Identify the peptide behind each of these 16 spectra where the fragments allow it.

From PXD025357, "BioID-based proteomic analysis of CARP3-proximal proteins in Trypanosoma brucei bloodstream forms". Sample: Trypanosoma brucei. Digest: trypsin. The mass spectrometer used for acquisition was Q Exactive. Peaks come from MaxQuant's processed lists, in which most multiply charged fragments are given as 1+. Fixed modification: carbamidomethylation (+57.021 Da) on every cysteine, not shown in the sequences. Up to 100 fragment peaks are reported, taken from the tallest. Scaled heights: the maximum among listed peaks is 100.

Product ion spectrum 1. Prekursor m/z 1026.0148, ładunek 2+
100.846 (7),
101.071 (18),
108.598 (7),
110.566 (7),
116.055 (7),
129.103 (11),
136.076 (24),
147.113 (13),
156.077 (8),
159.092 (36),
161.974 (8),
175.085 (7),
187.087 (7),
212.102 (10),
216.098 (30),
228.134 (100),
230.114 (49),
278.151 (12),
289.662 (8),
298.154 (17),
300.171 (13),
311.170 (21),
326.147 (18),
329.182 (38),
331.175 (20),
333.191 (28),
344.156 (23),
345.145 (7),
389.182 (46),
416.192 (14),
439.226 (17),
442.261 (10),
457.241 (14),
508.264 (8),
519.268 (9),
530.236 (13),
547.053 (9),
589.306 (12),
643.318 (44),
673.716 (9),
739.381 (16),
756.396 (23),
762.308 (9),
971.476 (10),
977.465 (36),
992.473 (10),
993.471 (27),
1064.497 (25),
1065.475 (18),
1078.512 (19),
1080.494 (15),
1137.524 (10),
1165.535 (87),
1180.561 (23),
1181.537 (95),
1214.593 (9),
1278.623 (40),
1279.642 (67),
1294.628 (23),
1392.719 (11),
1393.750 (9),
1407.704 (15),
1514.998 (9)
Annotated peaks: nothing assigned
Candidate sequences: no confident match

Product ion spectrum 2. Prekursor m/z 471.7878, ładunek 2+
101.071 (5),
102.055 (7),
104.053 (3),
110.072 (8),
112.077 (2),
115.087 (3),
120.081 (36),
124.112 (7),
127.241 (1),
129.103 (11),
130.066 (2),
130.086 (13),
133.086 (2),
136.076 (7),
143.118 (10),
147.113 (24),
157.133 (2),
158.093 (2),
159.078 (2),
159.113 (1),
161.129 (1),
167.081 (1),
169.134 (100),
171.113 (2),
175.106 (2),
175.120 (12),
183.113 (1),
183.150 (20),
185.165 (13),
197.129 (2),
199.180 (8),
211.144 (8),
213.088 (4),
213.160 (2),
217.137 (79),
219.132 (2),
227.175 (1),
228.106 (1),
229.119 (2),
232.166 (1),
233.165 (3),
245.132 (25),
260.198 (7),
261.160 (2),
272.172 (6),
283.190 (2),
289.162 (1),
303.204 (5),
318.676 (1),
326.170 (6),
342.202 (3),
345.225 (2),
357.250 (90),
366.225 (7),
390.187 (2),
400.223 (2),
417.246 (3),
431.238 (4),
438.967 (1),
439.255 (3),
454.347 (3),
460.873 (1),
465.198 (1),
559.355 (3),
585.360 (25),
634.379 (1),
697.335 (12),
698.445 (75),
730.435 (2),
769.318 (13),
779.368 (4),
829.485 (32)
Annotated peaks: 147.113 = y_1 +K | 260.198 = y_2 +I | 357.250 = y_3 +P | 585.360 = y_5 +ID | 698.445 = y_6 +I | 829.485 = y_7 +M | 245.132 = b_2 +LM | 129.103 = y_1-H2O | 130.086 = y_1-NH3 | 217.137 = a_2 | 183.150 = internal PI-CO | 199.180 = internal II-CO | 211.144 = internal PI | 213.088 = internal DP | 227.175 = internal II | 229.119 = internal ID | 326.170 = internal IDP | 342.202 = internal IID | 439.255 = internal IIDP | 104.053 = imm. M
Candidate sequences:
- LMIIDPIK: 95%
Bonds covered: 6 of 7 | Order taken from the database: I4-D5

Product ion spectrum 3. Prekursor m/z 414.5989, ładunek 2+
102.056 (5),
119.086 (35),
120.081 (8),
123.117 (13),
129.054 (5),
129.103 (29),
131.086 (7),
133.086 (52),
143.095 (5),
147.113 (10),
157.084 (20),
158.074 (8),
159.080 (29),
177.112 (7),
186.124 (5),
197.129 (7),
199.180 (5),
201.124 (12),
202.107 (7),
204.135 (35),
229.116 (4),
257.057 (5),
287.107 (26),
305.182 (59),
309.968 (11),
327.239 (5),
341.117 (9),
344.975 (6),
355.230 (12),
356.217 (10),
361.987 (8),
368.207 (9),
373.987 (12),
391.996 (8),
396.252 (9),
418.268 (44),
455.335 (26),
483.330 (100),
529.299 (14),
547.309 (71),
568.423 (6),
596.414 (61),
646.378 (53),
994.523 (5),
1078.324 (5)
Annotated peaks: nothing assigned
Candidate sequences: no confident match

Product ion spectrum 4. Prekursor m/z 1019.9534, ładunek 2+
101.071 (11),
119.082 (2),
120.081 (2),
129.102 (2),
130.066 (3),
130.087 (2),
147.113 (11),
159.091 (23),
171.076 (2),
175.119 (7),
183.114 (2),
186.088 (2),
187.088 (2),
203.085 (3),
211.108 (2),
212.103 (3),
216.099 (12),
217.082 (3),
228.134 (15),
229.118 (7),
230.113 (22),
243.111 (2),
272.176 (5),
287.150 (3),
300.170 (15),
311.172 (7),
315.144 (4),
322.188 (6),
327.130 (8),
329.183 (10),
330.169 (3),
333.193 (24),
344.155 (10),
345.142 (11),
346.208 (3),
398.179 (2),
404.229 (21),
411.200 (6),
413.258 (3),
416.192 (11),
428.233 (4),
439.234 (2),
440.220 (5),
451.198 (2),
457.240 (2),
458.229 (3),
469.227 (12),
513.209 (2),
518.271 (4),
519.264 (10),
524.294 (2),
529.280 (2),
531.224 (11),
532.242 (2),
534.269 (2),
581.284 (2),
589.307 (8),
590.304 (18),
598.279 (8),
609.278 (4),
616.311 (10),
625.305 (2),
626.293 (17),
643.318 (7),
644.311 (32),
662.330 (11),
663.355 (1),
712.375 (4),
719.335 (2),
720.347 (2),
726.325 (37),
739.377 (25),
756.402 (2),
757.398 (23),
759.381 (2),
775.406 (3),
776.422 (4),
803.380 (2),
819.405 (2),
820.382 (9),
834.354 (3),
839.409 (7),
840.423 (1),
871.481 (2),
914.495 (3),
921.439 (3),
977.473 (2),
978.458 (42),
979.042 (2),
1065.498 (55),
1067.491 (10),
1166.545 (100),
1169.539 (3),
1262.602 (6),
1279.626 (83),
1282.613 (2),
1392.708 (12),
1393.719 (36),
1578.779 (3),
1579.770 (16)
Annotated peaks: nothing assigned
Candidate sequences: no peptide assigned

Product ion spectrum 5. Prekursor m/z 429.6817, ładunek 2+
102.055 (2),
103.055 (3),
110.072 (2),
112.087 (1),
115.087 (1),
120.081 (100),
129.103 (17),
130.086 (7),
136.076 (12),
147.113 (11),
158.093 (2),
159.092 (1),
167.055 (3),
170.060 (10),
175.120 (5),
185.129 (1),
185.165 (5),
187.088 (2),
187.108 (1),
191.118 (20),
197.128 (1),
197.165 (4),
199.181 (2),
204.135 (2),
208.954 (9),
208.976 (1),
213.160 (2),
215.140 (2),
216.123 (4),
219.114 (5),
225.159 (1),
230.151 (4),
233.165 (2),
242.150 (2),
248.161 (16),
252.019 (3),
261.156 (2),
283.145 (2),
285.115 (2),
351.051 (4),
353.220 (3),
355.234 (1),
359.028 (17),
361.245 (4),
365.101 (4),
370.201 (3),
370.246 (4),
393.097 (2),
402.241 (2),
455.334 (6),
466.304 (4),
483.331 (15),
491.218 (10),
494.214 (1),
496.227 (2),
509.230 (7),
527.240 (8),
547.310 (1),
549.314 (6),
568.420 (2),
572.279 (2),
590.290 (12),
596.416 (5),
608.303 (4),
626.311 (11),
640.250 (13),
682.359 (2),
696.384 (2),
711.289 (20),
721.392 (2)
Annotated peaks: nothing assigned
Candidate sequences: none found

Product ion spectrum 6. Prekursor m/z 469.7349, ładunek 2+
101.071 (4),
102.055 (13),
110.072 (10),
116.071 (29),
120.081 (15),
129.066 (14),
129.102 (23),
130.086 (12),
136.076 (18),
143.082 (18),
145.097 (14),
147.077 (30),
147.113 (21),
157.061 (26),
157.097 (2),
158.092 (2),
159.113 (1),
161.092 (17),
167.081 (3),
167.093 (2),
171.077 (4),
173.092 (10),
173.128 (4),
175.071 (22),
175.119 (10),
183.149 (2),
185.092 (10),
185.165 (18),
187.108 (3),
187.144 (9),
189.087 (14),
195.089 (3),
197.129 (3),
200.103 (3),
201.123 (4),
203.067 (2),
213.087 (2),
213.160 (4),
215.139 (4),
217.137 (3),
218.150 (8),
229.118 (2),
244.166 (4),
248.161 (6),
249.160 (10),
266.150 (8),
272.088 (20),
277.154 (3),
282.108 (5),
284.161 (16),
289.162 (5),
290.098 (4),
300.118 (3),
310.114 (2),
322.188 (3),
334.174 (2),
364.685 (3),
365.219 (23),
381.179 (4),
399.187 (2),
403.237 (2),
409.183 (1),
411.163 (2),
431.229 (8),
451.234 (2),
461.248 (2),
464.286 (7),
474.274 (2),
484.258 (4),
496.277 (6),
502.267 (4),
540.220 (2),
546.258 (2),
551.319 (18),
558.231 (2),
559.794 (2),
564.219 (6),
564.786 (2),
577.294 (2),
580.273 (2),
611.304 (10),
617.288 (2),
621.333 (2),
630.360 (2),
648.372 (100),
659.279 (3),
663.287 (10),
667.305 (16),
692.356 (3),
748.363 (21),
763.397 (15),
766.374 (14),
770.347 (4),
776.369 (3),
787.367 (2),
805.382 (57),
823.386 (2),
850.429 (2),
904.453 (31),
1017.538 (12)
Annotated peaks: 147.113 = y_1 +K | 218.150 = y_2 +A | 365.219 = y_3 +F | 464.286 = y_4 +V | 551.319 = y_5 +S | 648.372 = y_6 +P | 763.397 = y_7 +D | 850.429 = y_8 +S | 175.071 = b_2 +SS | 290.098 = b_3 +D | 129.102 = y_1-H2O | 130.086 = y_1-NH3 | 201.123 = y_2-NH3 | 630.360 = y_6-H2O | 157.061 = b_2-H2O | 272.088 = b_3-H2O | 147.077 = a_2 | 266.150 = internal PSV-H2O | 282.108 = internal SDP-H2O | 284.161 = internal PSV | 300.118 = internal SDP | 334.174 = internal SVF | 399.187 = internal DPSV | 431.229 = internal PSVF | 502.267 = internal PSVFA | 120.081 = imm. F
Candidate sequences:
- SSDPSVFAK selected as M+1: 90%
Bonds covered: 8 of 8 | Order taken from the database: none

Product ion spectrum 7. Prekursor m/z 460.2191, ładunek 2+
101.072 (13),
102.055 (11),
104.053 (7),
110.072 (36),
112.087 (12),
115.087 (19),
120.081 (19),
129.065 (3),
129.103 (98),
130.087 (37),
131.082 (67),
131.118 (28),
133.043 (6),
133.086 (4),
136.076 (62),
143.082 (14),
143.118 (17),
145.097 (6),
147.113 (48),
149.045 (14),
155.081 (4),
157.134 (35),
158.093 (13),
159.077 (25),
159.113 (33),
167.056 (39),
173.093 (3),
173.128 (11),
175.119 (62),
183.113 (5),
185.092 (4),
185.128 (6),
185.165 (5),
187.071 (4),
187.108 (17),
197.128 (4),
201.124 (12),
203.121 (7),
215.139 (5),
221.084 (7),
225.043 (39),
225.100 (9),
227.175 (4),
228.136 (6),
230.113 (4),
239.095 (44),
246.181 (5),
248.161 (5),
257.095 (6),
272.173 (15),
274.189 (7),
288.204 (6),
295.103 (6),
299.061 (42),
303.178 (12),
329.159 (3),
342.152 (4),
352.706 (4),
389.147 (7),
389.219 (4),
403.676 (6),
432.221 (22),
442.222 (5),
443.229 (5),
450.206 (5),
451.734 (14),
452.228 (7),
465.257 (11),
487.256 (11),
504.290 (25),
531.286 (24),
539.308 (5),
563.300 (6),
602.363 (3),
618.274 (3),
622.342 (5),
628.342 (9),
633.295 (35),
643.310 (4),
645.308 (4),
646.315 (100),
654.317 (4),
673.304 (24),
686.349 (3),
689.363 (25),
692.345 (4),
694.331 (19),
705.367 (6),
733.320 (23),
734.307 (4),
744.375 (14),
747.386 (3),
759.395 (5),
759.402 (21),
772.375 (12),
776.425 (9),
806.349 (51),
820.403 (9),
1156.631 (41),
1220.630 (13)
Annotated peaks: 175.119 = y_1 +R | 303.178 = y_3 +AG | 432.221 = y_4 +E | 531.286 = y_5 +V | 646.315 = y_6 +D | 806.349 = y_7 +C | 403.676 = y_7++ | 389.147 = b_3 +LCD | 158.093 = y_1-NH3 | 102.055 = imm. E | 112.087 = imm. R-NH3 | 133.043 = imm. C(cam)
Candidate sequences:
- LCDVEAGR: 95%
Bonds covered: 6 of 7 | Order taken from the database: A6-G7

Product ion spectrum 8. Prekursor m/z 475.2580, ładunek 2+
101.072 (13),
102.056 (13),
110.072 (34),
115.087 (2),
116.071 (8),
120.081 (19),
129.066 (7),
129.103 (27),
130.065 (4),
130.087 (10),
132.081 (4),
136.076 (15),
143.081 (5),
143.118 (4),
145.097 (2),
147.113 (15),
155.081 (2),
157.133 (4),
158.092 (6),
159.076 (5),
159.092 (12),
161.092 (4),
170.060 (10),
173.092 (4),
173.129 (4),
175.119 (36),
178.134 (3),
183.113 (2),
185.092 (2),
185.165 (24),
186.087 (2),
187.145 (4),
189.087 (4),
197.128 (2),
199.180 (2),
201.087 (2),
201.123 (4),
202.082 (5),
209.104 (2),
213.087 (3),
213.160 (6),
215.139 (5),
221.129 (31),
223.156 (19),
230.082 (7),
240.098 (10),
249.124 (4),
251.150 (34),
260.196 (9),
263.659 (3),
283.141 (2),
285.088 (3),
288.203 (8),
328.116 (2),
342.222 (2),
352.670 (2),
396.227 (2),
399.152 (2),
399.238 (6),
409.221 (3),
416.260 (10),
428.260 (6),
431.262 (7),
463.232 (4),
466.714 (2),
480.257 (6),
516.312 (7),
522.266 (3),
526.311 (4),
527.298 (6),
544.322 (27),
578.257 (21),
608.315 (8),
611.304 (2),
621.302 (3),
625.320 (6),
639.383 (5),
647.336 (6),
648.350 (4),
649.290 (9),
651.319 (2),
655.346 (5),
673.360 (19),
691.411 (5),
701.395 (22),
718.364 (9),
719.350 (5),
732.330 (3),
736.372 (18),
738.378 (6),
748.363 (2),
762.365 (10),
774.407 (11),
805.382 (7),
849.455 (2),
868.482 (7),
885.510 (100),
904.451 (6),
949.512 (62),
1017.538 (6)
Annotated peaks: nothing assigned
Candidate sequences: unknown

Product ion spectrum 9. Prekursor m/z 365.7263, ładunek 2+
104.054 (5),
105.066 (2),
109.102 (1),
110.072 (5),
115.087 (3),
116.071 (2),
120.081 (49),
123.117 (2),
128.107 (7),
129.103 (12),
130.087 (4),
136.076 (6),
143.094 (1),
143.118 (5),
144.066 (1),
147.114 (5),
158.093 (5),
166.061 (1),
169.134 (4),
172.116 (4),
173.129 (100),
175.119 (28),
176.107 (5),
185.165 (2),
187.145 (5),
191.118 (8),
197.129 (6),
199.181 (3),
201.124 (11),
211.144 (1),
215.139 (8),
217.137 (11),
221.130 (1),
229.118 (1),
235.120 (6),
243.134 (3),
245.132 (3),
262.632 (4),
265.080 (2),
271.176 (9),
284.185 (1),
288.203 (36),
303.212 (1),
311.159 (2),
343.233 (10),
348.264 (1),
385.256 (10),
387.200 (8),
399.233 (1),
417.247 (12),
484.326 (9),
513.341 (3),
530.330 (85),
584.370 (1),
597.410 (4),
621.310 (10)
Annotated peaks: nothing assigned
Candidate sequences: not identified

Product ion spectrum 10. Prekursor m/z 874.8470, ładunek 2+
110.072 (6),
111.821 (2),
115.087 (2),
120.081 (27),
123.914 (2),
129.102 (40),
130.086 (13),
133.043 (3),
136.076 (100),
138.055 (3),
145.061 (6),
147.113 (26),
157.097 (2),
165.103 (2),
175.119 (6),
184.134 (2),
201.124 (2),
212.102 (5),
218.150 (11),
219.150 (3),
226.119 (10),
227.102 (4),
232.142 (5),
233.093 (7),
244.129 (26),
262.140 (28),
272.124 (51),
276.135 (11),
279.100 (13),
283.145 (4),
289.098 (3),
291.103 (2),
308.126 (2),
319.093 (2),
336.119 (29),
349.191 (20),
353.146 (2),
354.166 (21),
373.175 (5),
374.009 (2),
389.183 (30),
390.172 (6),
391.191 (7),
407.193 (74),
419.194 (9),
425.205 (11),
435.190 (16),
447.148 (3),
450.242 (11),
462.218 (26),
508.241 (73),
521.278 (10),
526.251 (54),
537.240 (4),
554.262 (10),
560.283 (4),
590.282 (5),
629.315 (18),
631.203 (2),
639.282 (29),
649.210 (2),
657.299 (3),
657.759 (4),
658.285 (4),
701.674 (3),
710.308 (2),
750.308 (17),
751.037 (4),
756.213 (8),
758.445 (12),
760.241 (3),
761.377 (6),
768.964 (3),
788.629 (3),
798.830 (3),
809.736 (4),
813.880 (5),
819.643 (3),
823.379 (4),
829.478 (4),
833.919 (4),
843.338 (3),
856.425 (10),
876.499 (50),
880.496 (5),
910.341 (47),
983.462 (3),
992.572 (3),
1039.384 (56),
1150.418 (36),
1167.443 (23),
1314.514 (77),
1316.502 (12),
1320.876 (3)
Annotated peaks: nothing assigned
Candidate sequences: no confident match

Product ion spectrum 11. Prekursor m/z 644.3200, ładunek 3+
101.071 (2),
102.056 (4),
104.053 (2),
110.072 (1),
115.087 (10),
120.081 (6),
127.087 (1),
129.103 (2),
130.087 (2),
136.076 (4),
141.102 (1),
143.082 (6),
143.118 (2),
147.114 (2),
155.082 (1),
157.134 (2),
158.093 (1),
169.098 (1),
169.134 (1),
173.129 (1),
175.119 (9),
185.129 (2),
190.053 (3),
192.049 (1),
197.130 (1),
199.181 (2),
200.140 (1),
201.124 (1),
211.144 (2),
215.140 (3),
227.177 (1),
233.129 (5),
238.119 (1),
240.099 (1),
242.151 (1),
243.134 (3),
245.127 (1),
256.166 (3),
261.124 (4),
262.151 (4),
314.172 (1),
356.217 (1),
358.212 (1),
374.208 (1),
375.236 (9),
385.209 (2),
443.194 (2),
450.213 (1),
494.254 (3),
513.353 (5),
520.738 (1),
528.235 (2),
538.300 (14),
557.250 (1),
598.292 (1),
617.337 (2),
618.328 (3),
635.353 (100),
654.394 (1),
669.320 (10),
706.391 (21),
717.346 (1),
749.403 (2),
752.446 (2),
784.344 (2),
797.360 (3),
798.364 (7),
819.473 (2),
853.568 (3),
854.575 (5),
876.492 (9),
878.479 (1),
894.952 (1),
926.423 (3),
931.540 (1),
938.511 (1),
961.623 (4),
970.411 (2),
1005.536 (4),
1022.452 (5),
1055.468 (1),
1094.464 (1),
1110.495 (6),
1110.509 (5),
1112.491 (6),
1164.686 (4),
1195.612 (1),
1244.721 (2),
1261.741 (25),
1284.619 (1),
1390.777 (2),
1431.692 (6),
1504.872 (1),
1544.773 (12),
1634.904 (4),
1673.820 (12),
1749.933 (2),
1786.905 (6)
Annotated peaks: nothing assigned
Candidate sequences: unknown

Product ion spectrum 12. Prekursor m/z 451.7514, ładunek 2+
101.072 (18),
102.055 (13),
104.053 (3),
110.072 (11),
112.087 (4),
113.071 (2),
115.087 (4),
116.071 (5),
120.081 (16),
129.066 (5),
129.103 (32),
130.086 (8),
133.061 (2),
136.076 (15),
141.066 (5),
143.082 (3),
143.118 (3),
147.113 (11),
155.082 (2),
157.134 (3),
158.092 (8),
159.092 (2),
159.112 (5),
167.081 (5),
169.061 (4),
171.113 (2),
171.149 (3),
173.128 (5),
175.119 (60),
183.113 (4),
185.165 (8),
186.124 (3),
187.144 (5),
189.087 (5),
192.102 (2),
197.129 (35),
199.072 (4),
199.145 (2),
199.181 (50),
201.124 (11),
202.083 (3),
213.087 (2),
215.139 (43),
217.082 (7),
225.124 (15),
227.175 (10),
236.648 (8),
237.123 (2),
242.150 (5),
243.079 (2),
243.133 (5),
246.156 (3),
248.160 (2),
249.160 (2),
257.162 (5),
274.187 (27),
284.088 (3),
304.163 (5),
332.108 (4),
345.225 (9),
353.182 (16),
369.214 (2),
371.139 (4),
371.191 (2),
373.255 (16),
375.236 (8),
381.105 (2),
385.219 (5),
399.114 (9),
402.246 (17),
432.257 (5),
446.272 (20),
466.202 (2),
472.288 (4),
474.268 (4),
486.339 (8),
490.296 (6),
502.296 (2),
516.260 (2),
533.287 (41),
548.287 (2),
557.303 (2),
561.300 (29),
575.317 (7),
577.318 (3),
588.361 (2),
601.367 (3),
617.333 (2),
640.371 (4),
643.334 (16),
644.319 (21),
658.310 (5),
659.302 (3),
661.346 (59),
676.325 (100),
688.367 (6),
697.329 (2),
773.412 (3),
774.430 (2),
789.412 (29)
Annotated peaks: 175.119 = y_1 +R | 246.156 = y_2 +A | 345.225 = y_3 +V | 474.268 = y_4 +E | 561.300 = y_5 +S | 676.325 = y_6 +D | 789.412 = y_7 +L | 227.175 = b_2 +LL | 158.092 = y_1-NH3 | 658.310 = y_6-H2O | 659.302 = y_6-NH3 | 199.181 = a_2 | 332.108 = internal DSE | 102.055 = imm. E | 112.087 = imm. R-NH3
Candidate sequences:
- LLDSEVAR: 98%
Bonds covered: 7 of 7 | Order taken from the database: none

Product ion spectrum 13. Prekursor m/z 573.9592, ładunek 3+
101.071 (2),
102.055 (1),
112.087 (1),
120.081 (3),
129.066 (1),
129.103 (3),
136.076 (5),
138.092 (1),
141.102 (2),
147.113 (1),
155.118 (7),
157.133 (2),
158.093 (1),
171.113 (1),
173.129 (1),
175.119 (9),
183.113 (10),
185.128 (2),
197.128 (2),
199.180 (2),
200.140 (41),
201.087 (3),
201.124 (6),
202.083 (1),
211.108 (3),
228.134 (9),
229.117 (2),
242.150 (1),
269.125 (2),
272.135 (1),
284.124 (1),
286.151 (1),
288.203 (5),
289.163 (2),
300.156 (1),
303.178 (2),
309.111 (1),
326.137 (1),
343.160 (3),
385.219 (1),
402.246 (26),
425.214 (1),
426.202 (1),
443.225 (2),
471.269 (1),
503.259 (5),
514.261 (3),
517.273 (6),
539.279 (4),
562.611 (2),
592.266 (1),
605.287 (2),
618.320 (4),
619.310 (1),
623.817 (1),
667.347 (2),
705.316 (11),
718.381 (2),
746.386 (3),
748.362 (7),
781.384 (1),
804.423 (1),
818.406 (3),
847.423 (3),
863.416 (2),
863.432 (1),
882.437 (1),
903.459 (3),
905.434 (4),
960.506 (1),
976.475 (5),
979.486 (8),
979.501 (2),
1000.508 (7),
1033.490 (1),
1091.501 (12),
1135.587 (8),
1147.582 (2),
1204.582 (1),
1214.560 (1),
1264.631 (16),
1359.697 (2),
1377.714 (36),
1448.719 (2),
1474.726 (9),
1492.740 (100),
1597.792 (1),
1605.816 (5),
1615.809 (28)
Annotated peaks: nothing assigned
Candidate sequences: no reliable match

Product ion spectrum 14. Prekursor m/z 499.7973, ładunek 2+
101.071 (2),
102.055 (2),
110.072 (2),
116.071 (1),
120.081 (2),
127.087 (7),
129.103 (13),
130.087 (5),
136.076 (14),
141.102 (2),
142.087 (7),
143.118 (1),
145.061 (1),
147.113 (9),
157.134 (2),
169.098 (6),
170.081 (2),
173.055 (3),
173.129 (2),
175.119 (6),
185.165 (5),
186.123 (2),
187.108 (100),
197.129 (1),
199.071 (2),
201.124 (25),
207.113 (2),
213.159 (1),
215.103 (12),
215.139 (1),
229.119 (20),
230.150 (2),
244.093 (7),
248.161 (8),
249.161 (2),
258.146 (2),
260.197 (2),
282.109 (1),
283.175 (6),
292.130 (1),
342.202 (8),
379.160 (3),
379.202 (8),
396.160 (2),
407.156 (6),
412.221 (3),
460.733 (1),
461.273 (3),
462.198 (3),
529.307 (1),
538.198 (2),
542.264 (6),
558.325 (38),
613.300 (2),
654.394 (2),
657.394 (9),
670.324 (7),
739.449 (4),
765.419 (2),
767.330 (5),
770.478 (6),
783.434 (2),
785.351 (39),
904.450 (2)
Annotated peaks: nothing assigned
Candidate sequences: none found

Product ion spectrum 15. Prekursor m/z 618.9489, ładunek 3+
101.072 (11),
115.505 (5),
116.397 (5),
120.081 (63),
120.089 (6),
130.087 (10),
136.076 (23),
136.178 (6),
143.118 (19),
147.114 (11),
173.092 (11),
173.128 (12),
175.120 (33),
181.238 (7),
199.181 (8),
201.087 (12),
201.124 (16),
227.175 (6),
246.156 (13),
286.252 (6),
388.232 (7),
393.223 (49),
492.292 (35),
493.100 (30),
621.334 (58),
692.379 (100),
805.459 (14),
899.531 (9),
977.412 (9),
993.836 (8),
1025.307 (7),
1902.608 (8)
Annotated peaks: nothing assigned
Candidate sequences: unknown

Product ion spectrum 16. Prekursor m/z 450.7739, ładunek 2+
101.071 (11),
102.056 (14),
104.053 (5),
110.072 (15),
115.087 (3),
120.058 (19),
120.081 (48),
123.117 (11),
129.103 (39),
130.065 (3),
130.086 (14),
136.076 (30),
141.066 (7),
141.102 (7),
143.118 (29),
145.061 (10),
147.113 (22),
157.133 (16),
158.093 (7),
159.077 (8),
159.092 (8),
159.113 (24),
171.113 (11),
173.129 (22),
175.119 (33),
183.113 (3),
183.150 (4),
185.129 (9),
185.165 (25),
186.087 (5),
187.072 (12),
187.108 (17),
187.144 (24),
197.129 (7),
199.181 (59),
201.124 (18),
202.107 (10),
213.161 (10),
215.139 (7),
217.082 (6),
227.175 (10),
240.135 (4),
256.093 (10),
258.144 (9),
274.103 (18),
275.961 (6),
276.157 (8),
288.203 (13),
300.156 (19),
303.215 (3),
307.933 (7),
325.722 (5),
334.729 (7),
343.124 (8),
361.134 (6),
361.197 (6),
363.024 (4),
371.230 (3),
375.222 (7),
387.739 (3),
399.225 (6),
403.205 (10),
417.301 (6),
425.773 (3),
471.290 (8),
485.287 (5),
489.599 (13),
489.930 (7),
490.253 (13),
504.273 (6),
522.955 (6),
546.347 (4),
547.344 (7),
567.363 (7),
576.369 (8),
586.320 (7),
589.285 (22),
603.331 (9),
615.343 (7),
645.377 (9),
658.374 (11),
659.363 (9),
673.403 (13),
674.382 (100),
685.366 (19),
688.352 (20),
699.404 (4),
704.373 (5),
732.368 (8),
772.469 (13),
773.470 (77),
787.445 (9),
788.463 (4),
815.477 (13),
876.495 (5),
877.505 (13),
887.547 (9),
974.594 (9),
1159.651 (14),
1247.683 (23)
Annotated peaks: 147.113 = y_1 +K | 276.157 = y_2 +E | 375.222 = y_3 +V | 490.253 = y_4 +D | 603.331 = y_5 +I | 674.382 = y_6 +A | 787.445 = y_7 +L | 227.175 = b_2 +LL | 129.103 = y_1-H2O | 130.086 = y_1-NH3 | 258.144 = y_2-H2O | 586.320 = y_5-NH3 | 199.181 = a_2 | 300.156 = internal AID | 399.225 = internal AIDV | 102.056 = imm. E
Candidate sequences:
- LLAIDVEK: 99%
Bonds covered: 7 of 7 | Order taken from the database: none